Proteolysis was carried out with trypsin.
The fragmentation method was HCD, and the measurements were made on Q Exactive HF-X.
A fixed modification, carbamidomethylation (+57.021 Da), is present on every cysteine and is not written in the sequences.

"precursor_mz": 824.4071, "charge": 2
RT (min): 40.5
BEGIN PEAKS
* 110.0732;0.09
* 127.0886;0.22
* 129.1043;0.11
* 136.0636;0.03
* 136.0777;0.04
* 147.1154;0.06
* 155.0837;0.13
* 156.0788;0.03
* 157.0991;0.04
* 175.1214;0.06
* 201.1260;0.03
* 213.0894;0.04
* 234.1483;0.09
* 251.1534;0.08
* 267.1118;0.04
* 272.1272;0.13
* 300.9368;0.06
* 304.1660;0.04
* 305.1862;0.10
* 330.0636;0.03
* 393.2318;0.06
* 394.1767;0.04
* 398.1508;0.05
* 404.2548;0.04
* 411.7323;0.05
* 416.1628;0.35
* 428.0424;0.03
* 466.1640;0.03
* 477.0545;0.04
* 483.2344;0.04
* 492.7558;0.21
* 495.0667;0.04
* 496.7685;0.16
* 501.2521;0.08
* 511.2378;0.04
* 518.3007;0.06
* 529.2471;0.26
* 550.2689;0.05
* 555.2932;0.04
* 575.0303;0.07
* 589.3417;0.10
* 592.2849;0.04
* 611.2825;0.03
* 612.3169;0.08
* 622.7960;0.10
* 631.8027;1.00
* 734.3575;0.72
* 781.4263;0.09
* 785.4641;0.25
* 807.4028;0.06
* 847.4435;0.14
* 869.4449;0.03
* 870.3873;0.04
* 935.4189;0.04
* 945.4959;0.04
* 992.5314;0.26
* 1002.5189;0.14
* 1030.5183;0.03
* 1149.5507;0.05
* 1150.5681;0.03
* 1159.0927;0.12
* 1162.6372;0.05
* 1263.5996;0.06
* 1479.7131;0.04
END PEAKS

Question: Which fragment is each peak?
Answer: a2 (129.1043), y1 (147.1154), b2 (157.0991), y2 (234.1483), b3 (272.1272), y3 (305.1862), y8^2 (393.2318), y4 (404.2548), y10-18^2 (492.7558), y5 (518.3007), y6 (589.3417), y8 (785.4641), y9 (945.4959), y10 (1002.5189), y11 (1149.5507), y12 (1263.5996)

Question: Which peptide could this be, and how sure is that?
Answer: GVDLNM[+15.9949]GCPVANVASK
P(correct): 99%